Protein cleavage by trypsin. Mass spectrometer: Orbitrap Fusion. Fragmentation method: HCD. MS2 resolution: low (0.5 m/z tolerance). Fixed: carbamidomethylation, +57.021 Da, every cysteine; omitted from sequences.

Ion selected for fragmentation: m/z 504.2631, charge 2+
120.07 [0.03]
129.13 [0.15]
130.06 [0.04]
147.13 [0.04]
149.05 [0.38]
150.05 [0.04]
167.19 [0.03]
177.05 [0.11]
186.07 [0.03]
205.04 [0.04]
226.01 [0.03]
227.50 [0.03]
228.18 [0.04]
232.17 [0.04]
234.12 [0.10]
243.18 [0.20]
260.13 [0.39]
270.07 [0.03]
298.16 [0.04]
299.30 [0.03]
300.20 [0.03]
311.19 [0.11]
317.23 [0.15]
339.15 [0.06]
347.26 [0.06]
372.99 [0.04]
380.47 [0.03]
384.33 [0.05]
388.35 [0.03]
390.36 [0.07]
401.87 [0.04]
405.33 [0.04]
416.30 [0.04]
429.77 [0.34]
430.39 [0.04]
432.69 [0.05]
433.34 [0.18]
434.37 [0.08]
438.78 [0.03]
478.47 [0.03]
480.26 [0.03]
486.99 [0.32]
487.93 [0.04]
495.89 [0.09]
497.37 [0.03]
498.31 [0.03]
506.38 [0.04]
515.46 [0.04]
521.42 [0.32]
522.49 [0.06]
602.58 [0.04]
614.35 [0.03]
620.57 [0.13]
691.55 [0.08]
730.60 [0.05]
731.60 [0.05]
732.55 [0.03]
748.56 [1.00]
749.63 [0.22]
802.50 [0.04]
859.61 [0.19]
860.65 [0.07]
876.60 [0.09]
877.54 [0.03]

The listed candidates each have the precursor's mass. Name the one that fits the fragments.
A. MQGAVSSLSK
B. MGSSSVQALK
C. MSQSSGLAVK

Select A (MQGAVSSLSK). Matched b and y ion counts: 14 for A, 6 for B and 10 for C.

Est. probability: 99%
Assignments: 129.13 -> y1-H2O, 147.13 -> y1, 232.17 -> a2, 234.12 -> y2, 243.18 -> b2-NH3, 260.13 -> b2, 300.20 -> b3-NH3, 317.23 -> b3, 347.26 -> y3, 388.35 -> b4, 416.30 -> y4-H2O, 521.42 -> y5, 522.49 -> y5 iso1, 620.57 -> y6, 691.55 -> y7, 730.60 -> y8-H2O, 748.56 -> y8, 749.63 -> y8 iso1, 859.61 -> y9-NH3, 860.65 -> y9-NH3 iso1, 876.60 -> y9, 877.54 -> y9 iso1